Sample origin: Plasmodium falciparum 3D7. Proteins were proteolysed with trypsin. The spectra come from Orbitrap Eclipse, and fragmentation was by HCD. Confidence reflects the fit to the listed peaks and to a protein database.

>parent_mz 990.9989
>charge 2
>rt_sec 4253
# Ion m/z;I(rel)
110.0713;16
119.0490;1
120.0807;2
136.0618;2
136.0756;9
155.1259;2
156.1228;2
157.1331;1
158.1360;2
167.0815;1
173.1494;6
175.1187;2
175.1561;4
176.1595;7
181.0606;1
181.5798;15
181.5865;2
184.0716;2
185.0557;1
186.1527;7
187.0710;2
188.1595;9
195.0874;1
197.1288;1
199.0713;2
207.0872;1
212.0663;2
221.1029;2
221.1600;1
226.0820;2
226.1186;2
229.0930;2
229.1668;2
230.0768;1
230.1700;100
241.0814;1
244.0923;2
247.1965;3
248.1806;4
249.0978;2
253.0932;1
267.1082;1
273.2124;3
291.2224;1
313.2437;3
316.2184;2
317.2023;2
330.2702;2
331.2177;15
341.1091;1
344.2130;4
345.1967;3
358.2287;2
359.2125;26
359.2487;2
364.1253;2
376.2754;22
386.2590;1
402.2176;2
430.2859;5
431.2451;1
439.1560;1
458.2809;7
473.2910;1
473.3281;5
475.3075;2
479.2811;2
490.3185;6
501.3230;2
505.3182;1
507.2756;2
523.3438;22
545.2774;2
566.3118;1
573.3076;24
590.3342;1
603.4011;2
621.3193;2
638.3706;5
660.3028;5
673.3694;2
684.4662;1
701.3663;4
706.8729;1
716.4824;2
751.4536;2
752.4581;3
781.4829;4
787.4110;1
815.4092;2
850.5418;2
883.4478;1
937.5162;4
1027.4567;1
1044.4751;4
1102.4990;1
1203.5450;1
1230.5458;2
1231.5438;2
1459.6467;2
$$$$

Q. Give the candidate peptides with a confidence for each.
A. [TMT6plex]-EVDQNNDGEIDFK[TMT6plex]
Certainty: 99%

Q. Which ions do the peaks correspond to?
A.
F immonium: 120.0807
cleaved tag: 230.1700
a1: 331.2177
b1: 359.2125
y1-NH3: 359.2487
y1: 376.2754
a2: 430.2859
b2: 458.2809
y2: 523.3438
b3: 573.3076
y3: 638.3706
a4: 673.3694
b4: 701.3663
y4: 751.4536
a5: 787.4110
b5: 815.4092
y6: 937.5162
b7-NH3: 1027.4567
b7: 1044.4751
b9: 1230.5458
b9 13C: 1231.5438

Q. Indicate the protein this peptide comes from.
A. Calcium-dependent protein kinase 4 (CDPK4, Q8IBS5), residues 504 to 516.

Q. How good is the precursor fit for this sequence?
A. Calculated m/z 990.9994 implies an error of -0.5 ppm.